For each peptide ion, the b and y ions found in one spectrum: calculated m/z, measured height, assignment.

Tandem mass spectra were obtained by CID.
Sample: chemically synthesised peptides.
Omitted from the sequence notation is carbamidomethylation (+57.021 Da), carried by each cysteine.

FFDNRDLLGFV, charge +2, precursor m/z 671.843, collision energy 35
265.155	8	y2
295.144	4	b2
322.176	8	y3
410.171	4	b3
435.260	9	y4
454.717	2	b7^2+
511.259	5	b8^2+
524.214	5	b4
539.769	13	b9^2+
548.344	7	y5
598.309	5	y10^2+
613.304	100	b10^2+
663.371	15	y6
680.315	4	b5
795.342	3	b6
819.472	2	y7
908.426	19	b7
933.515	5	y8
1021.510	67	b8
1048.542	12	y9
1078.532	30	b9
1225.600	4	b10

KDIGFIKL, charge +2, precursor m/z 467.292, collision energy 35
244.129	12	b2
260.197	26	y2
260.678	3	y4^2+
357.213	13	b3
373.281	11	y3
401.745	4	b7^2+
403.245	4	y7^2+
414.235	3	b4
520.349	3	y4
561.303	17	b5
577.371	19	y5
674.387	100	b6
690.455	33	y6
802.482	26	b7
805.482	56	y7

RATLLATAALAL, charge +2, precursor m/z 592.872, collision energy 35
203.139	2	y2
316.223	1	y3
399.745	3	b8^2+
435.264	15	b9^2+
458.297	2	y5
491.806	58	b10^2+
527.324	100	b11^2+
555.361	2	b5
559.345	2	y6
626.398	2	b6
727.446	2	b7
798.483	2	b8
869.520	10	b9
982.604	8	b10
1053.641	1	b11

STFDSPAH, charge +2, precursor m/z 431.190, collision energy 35
189.087	35	b2
324.167	6	y3
336.155	3	b3
337.151	28	y6^2+
387.674	4	y7^2+
411.199	15	y4
451.182	7	b4
526.226	34	y5
538.214	3	b5
673.294	100	y6

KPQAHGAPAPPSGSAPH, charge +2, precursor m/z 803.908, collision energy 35
253.130	20	y2
324.167	2	y3
354.214	3	b3
394.214	1	b8^2+
411.199	3	y4
425.251	5	b4
429.733	1	b9^2+
468.220	4	y5
526.785	2	b11^2+
555.252	4	y6
562.310	22	b5
570.301	1	b12^2+
591.786	4	y13^2+
598.812	2	b13^2+
619.331	7	b6
642.328	9	b14^2+
652.305	7	y7
677.847	21	b15^2+
690.368	47	b7
691.334	36	y15^2+
726.373	37	b16^2+
739.860	39	y16^2+
749.358	100	y8
787.421	19	b8
820.395	3	y9
858.458	75	b9
917.448	60	y10
955.511	5	b10
988.485	11	y11
1045.506	24	y12
1052.564	2	b11
1139.596	5	b12
1182.565	14	y13
1196.617	5	b13
1253.602	15	y14
1283.649	6	b14
1354.686	70	b15
1381.661	1	y15

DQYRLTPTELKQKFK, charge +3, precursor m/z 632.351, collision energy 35
244.093	6	b2
282.132	1	b4^2+
294.181	13	y2
338.674	1	b5^2+
339.719	4	y5^2+
389.198	8	b6^2+
396.261	28	y6^2+
407.156	3	b3
422.276	7	y3
437.725	3	b7^2+
460.782	4	y7^2+
488.248	3	b8^2+
550.335	45	y4
552.770	11	b9^2+
559.832	35	y9^2+
563.257	10	b4
609.312	10	b10^2+
610.356	17	y10^2+
666.898	3	y11^2+
673.359	3	b11^2+
676.341	11	b5
678.430	28	y5
737.388	18	b12^2+
744.948	6	y12^2+
777.389	68	b6
791.514	20	y6
801.436	65	b13^2+
826.480	35	y13^2+
874.970	100	b14^2+
890.509	1	y14^2+
920.556	11	y7
975.489	8	b8
1021.604	6	y8
1104.532	44	b9
1118.657	11	y9
1217.616	17	b10
1219.704	3	y10
1345.711	7	b11

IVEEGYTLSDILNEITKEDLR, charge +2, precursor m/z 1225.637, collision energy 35
403.230	7	y3
471.245	2	b4
528.266	8	b5
532.273	16	y4
615.838	2	y10^2+
660.367	20	y5
672.380	7	y11^2+
691.330	8	b6
729.894	6	y12^2+
761.415	54	y6
773.410	3	y13^2+
792.377	14	b7
829.952	2	y14^2+
874.499	48	y7
880.475	10	y15^2+
905.461	13	b8
960.004	2	b17^2+
962.007	6	y16^2+
990.518	52	y17^2+
992.494	6	b9
1003.542	34	y8
1024.525	5	b18^2+
1055.039	40	y18^2+
1082.039	4	b19^2+
1107.520	19	b10
1117.585	73	y9
1119.560	53	y19^2+
1138.581	6	b20^2+
1169.095	13	y20^2+
1230.669	9	y10
1333.689	6	b12
1343.753	100	y11
1447.731	5	b13
1458.780	40	y12
1545.812	96	y13
1576.774	14	b14
1658.896	44	y14
1689.858	4	b15
1759.944	39	y15
1919.001	2	b17
1923.007	7	y16
1980.028	9	y17